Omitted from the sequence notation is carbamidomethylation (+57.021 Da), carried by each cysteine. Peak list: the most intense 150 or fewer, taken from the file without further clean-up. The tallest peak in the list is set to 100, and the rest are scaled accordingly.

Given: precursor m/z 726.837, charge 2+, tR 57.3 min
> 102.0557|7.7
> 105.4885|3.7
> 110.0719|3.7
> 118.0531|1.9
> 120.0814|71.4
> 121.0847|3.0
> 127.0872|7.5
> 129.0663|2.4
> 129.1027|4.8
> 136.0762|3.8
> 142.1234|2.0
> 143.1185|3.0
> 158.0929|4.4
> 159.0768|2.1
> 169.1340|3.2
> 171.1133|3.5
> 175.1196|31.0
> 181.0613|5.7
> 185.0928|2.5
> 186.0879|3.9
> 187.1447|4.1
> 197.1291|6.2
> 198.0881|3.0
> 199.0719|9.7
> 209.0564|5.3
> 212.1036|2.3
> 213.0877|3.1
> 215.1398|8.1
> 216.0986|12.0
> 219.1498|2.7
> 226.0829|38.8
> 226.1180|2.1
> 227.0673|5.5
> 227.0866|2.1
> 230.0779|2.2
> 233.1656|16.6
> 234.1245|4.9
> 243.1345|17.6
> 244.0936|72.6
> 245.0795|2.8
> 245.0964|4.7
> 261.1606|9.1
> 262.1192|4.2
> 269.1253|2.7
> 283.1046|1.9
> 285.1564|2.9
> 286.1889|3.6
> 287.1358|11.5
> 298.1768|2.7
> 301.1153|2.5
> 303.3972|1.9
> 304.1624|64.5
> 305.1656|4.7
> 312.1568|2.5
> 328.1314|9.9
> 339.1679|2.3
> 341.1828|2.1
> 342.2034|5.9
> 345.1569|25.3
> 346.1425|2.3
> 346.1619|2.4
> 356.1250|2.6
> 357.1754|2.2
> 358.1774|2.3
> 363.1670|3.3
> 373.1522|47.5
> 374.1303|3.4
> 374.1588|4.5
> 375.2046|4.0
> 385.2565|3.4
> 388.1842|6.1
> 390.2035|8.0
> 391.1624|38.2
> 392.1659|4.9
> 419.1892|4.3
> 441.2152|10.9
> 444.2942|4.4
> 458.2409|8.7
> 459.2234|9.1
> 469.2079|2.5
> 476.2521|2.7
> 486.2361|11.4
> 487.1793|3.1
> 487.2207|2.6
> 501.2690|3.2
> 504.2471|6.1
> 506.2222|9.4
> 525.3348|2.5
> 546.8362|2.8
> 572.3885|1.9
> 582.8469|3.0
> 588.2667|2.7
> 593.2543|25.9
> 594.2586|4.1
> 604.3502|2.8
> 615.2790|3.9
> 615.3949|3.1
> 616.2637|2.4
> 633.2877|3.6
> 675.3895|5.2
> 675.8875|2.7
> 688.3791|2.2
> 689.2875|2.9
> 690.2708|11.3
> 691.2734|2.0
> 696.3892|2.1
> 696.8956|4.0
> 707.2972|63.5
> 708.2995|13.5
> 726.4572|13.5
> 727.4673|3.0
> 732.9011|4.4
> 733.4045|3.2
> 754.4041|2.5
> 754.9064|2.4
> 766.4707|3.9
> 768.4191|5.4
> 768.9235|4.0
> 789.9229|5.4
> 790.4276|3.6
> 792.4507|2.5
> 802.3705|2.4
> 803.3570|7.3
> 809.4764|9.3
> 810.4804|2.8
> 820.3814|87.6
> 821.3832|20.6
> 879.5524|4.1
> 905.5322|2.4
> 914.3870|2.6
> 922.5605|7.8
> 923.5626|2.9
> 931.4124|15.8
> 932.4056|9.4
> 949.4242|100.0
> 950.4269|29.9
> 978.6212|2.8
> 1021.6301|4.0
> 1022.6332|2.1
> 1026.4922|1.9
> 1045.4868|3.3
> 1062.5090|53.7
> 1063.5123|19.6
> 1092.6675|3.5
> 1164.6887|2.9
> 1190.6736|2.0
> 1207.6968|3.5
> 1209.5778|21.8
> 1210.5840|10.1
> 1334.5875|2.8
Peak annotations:
mz,ion
102.0557,a1
120.0814,imm F
121.0847,imm F isotope
158.0929,y1-NH3
175.1196,y1
215.1398,int. LE-CO
216.0986,a2
226.0829,b2-H2O
227.0673,b2-NH3
227.0866,b2-H2O isotope
233.1656,int. FL-CO
234.1245,int. NF-CO
243.1345,int. LE
244.0936,b2
245.0795,int. DE
245.0964,b2 isotope
261.1606,int. FL
262.1192,int. NF
287.1358,y2-NH3
304.1624,y2
305.1656,y2 isotope
339.1679,int. ELN-H2O
357.1754,int. ELN
363.1670,a3
373.1522,b3-H2O
374.1588,b3-H2O isotope
375.2046,int. NFL
390.2035,int. FLE
391.1624,b3
392.1659,b3 isotope
419.1892,y3
476.2521,a4
486.2361,b4-H2O
487.2207,b4-NH3
504.2471,b4
506.2222,y4
593.2543,y5
594.2586,y5 isotope
615.2790,b5-H2O
616.2637,b5-NH3
633.2877,b5
689.2875,y6-H2O
690.2708,y6-NH3
691.2734,y6-NH3 isotope
707.2972,y6
708.2995,y6 isotope
802.3705,y7-H2O
803.3570,y7-NH3
820.3814,y7
821.3832,y7 isotope
931.4124,y8-H2O
949.4242,y8
950.4269,y8 isotope
1045.4868,y9-NH3
1062.5090,y9
1063.5123,y9 isotope
1209.5778,y10
1210.5840,y10 isotope
Hits:
* ENFLELNSSDER (almost certain)
Chemical formula: C60H93N17O25 | Monoisotopic mass: 1451.6529 Da | Cleavages seen: 10 of 11 | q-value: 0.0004 | Source protein: Replication factor C small subunit (rfcS, Q6M044) | Position in protein: 67-78 | Organism: Methanococcus maripaludis | Order not shown by the fragments: E1-N2

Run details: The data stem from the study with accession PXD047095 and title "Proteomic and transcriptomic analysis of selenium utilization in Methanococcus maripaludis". Organism of origin: Methanococcus maripaludis. Sample conditions: strain: JJ (DSM 2067); genome: CP026606; material: cells; medium: McSe medium. Peptides were generated by digestion with trypsin. Note that the data were acquired on Q Exactive with HCD fragmentation.